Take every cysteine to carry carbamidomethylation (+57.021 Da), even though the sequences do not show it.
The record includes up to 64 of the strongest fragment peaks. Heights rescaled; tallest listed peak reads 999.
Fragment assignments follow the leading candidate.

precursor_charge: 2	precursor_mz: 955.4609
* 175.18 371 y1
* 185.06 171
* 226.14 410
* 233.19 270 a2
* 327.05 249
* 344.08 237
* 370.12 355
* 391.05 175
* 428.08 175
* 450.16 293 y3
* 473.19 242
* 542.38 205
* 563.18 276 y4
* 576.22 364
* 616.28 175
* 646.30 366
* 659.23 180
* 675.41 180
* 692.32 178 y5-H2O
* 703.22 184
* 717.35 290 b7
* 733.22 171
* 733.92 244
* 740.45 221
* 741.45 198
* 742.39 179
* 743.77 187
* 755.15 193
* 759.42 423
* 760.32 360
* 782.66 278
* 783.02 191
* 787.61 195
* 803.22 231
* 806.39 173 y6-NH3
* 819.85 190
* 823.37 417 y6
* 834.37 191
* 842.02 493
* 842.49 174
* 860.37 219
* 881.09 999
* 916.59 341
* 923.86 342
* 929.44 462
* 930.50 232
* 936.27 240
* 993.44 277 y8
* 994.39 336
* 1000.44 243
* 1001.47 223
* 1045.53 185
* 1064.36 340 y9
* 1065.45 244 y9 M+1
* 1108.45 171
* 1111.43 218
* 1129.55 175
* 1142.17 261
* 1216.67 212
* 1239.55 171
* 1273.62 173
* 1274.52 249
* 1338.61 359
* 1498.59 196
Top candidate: FISPQGSEAGILM(+15.99)ICDR
Chance of being right: 0.90
Modified residues: oxidation on M13; Molecular formula: C81H132N22O27S2; Calculated monoisotopic mass: 1908.9074 Da; Precursor error: -0.1 ppm; Protein match: Uncharacterized protein (Tery_1735, Q114S7); Protein positions: 100-116

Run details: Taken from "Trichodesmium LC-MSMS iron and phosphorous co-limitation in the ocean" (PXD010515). Taxon: Trichodesmium erythraeum IMS101. Recorded for this sample: strain: IMS101. The digesting enzyme was trypsin. The mass spectrometer used for acquisition was Orbitrap Fusion. Fragment masses are of low resolution, good to about 0.5 m/z.